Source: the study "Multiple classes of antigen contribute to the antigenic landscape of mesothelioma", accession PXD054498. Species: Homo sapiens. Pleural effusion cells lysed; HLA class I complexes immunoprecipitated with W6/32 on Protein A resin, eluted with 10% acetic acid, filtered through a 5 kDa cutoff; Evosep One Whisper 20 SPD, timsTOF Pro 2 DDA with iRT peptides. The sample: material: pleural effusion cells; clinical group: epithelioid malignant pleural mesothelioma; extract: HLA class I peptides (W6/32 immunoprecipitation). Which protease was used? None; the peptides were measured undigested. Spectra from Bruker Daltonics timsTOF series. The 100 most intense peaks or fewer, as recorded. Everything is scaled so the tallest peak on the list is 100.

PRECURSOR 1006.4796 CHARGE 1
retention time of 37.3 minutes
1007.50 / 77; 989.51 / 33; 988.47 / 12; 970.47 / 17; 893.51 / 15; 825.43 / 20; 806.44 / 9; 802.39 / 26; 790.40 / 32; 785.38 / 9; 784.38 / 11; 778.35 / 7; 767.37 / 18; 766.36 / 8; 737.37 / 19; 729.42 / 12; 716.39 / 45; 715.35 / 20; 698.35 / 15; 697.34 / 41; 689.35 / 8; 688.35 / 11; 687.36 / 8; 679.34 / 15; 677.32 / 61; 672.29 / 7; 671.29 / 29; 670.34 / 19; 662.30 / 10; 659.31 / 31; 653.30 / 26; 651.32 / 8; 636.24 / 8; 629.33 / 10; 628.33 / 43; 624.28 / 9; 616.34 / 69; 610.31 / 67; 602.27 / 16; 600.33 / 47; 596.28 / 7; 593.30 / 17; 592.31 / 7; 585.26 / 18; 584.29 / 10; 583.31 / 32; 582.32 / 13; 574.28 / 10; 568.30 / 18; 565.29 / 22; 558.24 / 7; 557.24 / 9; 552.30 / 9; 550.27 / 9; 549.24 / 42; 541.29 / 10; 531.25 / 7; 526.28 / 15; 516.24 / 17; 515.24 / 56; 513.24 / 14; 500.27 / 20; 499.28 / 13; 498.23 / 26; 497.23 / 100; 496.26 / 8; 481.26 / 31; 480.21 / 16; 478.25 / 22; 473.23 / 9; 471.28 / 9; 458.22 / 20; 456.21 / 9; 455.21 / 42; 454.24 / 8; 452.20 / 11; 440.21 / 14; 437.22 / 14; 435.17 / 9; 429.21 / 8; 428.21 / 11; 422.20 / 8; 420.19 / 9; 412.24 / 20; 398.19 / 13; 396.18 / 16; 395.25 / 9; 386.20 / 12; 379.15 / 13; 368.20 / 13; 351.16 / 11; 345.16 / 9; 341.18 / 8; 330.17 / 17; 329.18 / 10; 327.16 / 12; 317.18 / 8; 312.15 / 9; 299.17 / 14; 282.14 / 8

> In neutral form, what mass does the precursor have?
First m/z − 1.00728, then × 1: 1005.472 Da.

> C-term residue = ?
W, that is, tryptophan.

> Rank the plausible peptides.
ESIQGLSSW
Est. probability: 0.99
Alternatives: nothing close

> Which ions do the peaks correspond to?
internal IQG at 299.17 | internal SIQ at 329.18 | b3 at 330.17 | y3 at 379.15 | internal SIQG at 386.20 | b4-H2O at 440.21 | b4 at 458.22 | b5-H2O at 497.23 | b5-H2O isotope at 498.23 | b5 at 515.24 | b5 isotope at 516.24 | y5-H2O at 531.25 | a6 at 600.33 | b6-H2O at 610.31 | b6 at 628.33 | b6 isotope at 629.33 | y6-H2O at 659.31 | y6 at 677.32 | a7 at 687.36 | b7-H2O at 697.34 | b7-H2O isotope at 698.35 | b7 at 715.35 | b8-H2O at 784.38 | b8-H2O isotope at 785.38 | y7 at 790.40 | b8 at 802.39 | precursor-H2O at 988.47

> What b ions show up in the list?
b3, b4, b5, b6, b7 and b8.

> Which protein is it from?
Regulation of nuclear pre-mRNA domain-containing protein 2 (RPRD2, Q5VT52), residues 39 to 47.

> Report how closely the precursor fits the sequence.
Using the theoretical m/z of 1006.4840, one obtains an error of -4.4 ppm.